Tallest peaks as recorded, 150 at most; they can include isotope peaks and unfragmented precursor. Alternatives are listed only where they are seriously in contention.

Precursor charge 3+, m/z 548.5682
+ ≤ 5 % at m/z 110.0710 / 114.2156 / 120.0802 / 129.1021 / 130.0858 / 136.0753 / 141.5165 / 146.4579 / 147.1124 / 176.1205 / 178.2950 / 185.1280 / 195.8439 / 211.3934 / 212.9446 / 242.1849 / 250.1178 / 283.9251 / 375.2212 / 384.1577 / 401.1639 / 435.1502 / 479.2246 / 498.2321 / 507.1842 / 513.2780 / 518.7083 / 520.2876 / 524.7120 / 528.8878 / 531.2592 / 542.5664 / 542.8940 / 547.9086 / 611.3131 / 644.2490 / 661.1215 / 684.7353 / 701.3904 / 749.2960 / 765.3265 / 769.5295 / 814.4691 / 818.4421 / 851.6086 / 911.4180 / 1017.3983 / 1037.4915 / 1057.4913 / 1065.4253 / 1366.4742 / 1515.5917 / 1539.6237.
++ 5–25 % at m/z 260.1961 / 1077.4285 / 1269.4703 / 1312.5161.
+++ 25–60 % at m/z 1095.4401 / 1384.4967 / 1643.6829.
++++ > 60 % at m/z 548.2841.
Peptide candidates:
1. NYSPYYNTIDDLK + a calcium ion in place of two protons (+37.947 Da) (site open)	about even, 40%
Observed mass: 1642.683 Da
Fragment matches: 147.11 -> y1, 260.20 -> y2, 375.22 -> y3, 765.33 -> y12(2+), 1269.47 -> b10, 1384.50 -> b11, 129.10 -> y1-18, 130.09 -> y1-17, 242.18 -> y2-18, 1366.47 -> b11-18, 250.12 -> a2, 542.57 -> prec-18(3+), 542.89 -> prec-17(3+), 1643.68 -> prec, 136.08 -> immonium Y

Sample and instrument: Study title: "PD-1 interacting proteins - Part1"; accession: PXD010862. Source organism: Mus musculus. Conditions of this sample: material: CD4+ effector T cells; extract: Strep-Tactin affinity purification of PD-1 complexes. Protease for the digest: trypsin. The mass spectrometer was Orbitrap Fusion Lumos. These are deconvoluted peaks, so an ion of higher charge, the precursor included, can appear at its 1+ m/z.